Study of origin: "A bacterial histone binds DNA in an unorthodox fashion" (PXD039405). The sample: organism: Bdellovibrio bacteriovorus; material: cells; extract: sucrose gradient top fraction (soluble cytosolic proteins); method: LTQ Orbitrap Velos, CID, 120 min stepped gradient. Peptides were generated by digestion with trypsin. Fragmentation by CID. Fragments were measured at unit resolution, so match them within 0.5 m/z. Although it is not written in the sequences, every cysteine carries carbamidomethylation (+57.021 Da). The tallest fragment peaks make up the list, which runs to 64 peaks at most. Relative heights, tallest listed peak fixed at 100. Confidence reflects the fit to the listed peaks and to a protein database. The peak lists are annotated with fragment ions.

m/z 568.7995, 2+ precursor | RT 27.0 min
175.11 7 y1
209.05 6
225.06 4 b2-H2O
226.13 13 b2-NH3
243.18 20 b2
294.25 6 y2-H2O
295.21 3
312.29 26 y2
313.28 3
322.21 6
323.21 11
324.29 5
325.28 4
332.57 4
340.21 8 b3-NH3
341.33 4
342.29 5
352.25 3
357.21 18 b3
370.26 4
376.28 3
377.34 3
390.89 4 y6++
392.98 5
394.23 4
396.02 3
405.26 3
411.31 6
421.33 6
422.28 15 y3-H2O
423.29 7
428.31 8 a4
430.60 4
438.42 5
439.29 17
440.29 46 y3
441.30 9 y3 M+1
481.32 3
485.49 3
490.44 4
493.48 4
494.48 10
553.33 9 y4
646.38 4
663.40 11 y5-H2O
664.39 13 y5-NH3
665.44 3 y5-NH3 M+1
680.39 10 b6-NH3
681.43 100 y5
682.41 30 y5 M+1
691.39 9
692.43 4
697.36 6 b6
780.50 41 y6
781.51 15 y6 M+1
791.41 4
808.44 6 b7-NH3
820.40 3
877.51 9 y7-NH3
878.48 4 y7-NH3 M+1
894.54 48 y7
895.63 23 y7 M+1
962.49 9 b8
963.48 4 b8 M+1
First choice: NQNVQLQHR
How sure: 0.99
Mods: none; Formula: C46H77N19O15; Calculated mass: 1135.5847 Da; Error: -0.2 ppm; Matched intensity: 76%; Bonds covered: 7 of 8; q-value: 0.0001; From protein: Swiss Army Knife 2H phosphoesterase domain-containing protein (B9G79_08870, A0A1Z3N891); Taxon: Bdellovibrio bacteriovorus; Measured neutral mass: 1135.584 Da; Residues whose order the peaks leave open: N1-Q2